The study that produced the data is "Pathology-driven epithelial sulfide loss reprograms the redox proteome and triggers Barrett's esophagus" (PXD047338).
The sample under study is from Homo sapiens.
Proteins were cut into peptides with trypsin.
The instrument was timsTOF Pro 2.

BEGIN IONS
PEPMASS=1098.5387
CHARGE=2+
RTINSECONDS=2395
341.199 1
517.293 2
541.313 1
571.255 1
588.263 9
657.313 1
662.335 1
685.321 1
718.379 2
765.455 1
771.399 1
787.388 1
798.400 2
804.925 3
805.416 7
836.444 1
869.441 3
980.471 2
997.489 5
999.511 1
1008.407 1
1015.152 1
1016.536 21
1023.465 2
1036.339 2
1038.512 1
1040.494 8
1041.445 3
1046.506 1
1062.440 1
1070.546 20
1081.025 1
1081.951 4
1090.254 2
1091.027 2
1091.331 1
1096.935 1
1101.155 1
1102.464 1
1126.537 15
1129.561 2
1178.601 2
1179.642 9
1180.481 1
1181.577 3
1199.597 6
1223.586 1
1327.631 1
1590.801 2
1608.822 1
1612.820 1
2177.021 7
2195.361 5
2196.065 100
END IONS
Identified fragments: y5 517.293, y8 718.379, y9 805.416, y12 1070.546, y13 1199.597, y14 1327.631, y17 1608.822, y17++ 804.925, b6 588.263, b7 685.321, b8 798.400, b9 869.441, b10 997.489, b11 1126.537, b12 1223.586, y9-H2O 787.388, y13-H2O 1181.577, y17-H2O 1590.801, b10-NH3 980.471
What it could be:
#1 ATASEQPLAQEPPASGGSPATTK	90%
Modifications: none
Theoretical neutral mass: 2195.0706 Da
Mass error: -3.5 ppm
Intensity explained: 32%
Bond coverage: 10 of 22
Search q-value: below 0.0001
Protein's organism: Homo sapiens